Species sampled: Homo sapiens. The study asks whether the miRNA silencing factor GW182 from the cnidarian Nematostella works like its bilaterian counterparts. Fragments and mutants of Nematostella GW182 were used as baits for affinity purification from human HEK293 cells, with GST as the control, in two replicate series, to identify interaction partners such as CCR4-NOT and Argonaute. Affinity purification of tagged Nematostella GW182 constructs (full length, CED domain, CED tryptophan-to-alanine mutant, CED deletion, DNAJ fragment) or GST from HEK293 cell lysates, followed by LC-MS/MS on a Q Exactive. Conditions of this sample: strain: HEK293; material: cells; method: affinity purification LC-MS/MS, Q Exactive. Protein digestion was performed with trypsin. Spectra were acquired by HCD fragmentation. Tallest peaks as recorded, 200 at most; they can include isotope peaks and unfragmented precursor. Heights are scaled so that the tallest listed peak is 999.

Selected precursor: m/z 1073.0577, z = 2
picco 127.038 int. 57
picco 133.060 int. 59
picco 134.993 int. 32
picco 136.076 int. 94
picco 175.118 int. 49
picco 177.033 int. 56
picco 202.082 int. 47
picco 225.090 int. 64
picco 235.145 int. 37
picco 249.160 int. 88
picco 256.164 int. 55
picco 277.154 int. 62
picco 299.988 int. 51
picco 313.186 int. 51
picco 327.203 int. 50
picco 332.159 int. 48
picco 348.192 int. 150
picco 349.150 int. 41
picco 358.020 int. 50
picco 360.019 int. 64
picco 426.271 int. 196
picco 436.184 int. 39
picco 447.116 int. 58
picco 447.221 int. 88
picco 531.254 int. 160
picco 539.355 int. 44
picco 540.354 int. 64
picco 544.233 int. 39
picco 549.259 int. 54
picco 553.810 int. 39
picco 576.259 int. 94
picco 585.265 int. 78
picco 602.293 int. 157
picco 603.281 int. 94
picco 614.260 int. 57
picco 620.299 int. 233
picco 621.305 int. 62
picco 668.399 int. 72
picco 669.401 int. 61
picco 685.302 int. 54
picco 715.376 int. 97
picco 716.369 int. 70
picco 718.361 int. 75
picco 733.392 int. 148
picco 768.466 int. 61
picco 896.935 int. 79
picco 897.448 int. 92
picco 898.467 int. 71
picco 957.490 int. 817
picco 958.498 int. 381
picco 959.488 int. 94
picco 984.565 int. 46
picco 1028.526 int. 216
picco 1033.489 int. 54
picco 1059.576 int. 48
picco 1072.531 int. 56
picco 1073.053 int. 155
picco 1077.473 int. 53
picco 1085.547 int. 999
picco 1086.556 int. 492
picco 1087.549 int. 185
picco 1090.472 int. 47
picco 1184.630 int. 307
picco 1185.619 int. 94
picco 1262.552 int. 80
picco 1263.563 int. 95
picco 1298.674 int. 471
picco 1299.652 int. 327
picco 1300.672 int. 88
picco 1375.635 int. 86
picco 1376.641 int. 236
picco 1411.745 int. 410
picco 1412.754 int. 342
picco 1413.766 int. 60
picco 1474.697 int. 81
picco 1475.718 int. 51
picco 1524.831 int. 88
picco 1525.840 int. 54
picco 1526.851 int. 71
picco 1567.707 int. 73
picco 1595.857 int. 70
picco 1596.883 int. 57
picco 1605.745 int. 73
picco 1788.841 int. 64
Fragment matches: y1+ at 175.118, b2+ at 202.082, LNV internal at 327.203, FSL internal at 348.192, b3+ at 349.150, b4+ at 436.184, b5-H2O+ at 531.254, b5+ at 549.259, b6-H2O+ at 602.293, b6-NH3+ at 603.281, b6+ at 620.299, b6+ iso1 at 621.305, b7-H2O+ at 715.376, b7-NH3+ at 716.369, y7+ at 718.361, b7+ at 733.392, y10+ at 957.490, y10+ iso1 at 958.498, y11+ at 1028.526, b10+ at 1059.576, y12+ at 1085.547, y12+ iso1 at 1086.556, y13+ at 1184.630, y14+ at 1298.674, y15+ at 1411.745, y15+ iso1 at 1412.754, y15+ iso2 at 1413.766, y16+ at 1524.831, y16+ iso1 at 1525.840, y16+ iso2 at 1526.851, y17+ at 1595.857
Proposed sequence: SNFSLAILNVGAPAAGMNAAVR via the M+1 peak (0.90)
PTMs: none
Formula: C93H154N28O28S
Calculated monoisotopic mass: 2143.1208 Da
Intensity explained: 60%
Bonds covered: 13 of 21
Protein: ATP-dependent 6-phosphofructokinase, liver type (PFKL, P17858)
Neutral mass: 2144.101 Da (M+1 peak)